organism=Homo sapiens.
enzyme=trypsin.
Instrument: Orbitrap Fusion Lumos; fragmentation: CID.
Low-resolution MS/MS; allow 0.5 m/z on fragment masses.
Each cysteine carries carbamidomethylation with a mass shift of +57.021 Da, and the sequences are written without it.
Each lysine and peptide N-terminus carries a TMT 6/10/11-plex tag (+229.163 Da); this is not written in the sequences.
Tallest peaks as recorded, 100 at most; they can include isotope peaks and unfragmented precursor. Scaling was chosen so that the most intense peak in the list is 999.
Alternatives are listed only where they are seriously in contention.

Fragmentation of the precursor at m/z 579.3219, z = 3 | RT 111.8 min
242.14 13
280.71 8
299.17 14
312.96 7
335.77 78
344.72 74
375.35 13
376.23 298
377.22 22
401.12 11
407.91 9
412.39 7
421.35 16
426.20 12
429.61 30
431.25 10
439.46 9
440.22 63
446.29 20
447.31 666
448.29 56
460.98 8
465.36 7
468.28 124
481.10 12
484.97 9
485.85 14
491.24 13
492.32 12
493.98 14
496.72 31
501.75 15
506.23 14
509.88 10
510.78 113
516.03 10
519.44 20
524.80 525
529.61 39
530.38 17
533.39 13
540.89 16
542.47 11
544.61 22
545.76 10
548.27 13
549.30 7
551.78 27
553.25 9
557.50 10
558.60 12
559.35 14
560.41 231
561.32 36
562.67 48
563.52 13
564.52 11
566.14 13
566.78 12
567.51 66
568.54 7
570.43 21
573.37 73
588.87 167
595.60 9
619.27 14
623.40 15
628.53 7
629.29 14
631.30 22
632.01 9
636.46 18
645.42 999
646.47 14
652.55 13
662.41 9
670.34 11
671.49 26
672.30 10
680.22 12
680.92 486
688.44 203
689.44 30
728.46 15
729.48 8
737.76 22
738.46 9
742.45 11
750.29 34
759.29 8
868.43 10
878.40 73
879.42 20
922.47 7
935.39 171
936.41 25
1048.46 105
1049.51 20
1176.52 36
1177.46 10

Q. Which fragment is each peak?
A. 344.72: y4(2+), 376.23: y1, 377.22: y1 M+1, 447.31: y2, 448.29: y2 M+1, 468.28: b6(2+), 524.80: b7(2+), 560.41: y3, 561.32: y3 M+1, 573.37: p-18(3+), 588.87: b8(2+), 645.42: b9(2+), 671.49: y4-17, 672.30: y4-17 M+1, 680.92: b10(2+), 688.44: y4, 750.29: b4, 878.40: b5, 879.42: b5 M+1, 935.39: b6, 936.41: b6 M+1, 1048.46: b7, 1049.51: b7 M+1, 1176.52: b8, 1177.46: b8 M+1

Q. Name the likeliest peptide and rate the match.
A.
  EEMMQGIQIAK (confidence 0.99)

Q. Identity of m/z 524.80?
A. It is b7(2+) at m/z 524.80: the first 7 residues (EEMMQGI), charge 2+.

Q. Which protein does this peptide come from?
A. Kinesin-like protein KIF14 (KIF14, Q15058), residues 952 to 962.